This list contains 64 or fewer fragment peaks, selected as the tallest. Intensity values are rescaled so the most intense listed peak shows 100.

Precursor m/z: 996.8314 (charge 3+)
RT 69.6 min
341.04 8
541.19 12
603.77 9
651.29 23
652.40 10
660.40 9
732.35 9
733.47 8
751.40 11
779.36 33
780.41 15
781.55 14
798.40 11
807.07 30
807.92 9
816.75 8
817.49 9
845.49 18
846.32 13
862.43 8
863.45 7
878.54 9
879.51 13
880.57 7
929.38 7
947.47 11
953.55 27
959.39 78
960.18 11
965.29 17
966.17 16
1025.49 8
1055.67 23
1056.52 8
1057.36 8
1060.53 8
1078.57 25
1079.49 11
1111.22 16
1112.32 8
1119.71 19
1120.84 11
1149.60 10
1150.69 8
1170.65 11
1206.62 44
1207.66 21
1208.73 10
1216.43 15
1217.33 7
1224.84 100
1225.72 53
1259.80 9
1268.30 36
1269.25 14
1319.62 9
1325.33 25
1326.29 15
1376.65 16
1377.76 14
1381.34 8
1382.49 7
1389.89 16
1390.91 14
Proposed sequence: LPENSPIQYQQENAGLGASPDKPYMIK (confident, 99%)
Modified residues: none; Molecular formula: C132H206N34O43S; Calculated mass: 2987.4699 Da; Precursor mass error: +0.8 ppm; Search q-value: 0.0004; Protein: Uncharacterized protein (mhp493, Q600G2); Observed mass: 2987.472 Da
Fragment matches:
b5 541.19
y11++ 603.77
y5 651.29
y5 iso1 652.40
y12++ 660.40
b7 751.40
y6 779.36
y6 iso1 780.41
b14++ 807.07
y22+++ 816.75
b8-NH3 862.43
b8 879.51
b8 iso1 880.57
y26+++ 959.39
b9-NH3 1025.49
y19++ 1055.67
y9-H2O 1060.53
y9 1078.57
y9 iso1 1079.49
y20++ 1119.71
y10 1149.60
y10 iso1 1150.69
b10 1170.65
y11 1206.62
y11 iso1 1207.66
y22++ 1224.84
y23++ 1268.30
y12 1319.62
y24++ 1325.33
y13 1376.65
y13 iso1 1377.76
y25++ 1389.89

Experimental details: Organisms in this study: Mesomycoplasma hyopneumoniae 232 and Mycoplasma feriruminatoris. Recorded for this sample: strain: 232; material: cells; medium: Hayflick medium without glucose with 0.5% sodium pyruvate; time: 48 h growth. Proteins were digested with trypsin. Instrument: LTQ Orbitrap Velos, CID. Expect fragment mass errors of up to 0.5 m/z.